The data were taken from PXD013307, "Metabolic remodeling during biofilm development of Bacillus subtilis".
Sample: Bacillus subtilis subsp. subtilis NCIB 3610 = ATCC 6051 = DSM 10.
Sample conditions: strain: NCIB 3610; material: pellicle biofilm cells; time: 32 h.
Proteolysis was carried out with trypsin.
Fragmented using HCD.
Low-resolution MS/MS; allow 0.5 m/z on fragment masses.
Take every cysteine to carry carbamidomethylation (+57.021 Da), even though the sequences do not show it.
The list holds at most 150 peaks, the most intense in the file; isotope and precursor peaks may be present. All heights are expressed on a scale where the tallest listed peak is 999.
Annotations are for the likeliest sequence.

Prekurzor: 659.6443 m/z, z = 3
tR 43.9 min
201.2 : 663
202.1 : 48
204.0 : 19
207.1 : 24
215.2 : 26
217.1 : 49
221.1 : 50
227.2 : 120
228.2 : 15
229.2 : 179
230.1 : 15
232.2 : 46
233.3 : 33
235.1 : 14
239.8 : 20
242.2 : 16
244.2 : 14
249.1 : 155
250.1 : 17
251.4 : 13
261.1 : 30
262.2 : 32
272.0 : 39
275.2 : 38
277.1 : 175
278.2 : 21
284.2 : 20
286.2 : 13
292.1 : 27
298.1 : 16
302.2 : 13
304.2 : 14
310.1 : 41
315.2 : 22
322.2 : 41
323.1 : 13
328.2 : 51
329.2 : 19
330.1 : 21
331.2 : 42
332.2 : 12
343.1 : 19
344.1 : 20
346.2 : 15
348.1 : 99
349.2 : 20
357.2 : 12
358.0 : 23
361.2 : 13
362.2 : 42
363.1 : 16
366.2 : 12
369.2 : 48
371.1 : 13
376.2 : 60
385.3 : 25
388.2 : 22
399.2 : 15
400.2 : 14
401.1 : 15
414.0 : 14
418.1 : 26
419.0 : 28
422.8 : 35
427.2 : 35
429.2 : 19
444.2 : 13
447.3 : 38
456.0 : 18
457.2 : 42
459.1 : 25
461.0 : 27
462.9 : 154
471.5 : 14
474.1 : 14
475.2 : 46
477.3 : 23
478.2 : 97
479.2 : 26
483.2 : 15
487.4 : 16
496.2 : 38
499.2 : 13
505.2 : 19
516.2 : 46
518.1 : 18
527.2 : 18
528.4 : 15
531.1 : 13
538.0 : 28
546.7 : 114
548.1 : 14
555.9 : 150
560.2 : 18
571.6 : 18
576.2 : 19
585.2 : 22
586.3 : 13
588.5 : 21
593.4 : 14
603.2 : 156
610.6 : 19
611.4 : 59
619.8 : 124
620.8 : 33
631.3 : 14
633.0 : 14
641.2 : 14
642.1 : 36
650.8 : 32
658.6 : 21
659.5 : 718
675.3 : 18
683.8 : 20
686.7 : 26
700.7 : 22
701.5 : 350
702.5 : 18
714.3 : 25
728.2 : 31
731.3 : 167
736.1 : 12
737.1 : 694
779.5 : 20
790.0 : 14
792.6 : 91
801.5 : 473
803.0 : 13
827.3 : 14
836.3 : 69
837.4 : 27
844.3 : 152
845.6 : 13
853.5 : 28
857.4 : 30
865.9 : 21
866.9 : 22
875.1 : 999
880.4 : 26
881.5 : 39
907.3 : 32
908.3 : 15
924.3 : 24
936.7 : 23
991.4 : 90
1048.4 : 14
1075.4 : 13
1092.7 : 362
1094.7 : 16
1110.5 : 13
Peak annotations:
201.2: a2
229.2: b2
322.2: y2
348.1: a3
376.2: b3
462.9: b8 2+ or y7 2+
478.2: y3
479.2: y3 13C
546.7: y9-H2O 2+
555.9: y9 2+
619.8: y10 2+
701.5: y11 2+
737.1: y12 2+
792.6: y13-H2O 2+
801.5: y13 2+
853.5: y6
875.1: y14 2+
Likeliest peptide: DIFEAYQGEAPYDRFR (very strong, 99%)
Molecular formula: C90H125N23O28
Monoisotopic mass: 1975.9064 Da
Precursor mass error: +2.3 ppm
Matched intensity: 46%
Backbone bonds with an ion: 9 of 15
Protein match: Uncharacterized aminotransferase YhxA (yhxA, P33189)
Residues: 300-315
Species: Bacillus subtilis
Neutral mass: 1975.911 Da
Order not shown by the fragments: D1-I2, G8-A10, P11-D13, F15-R16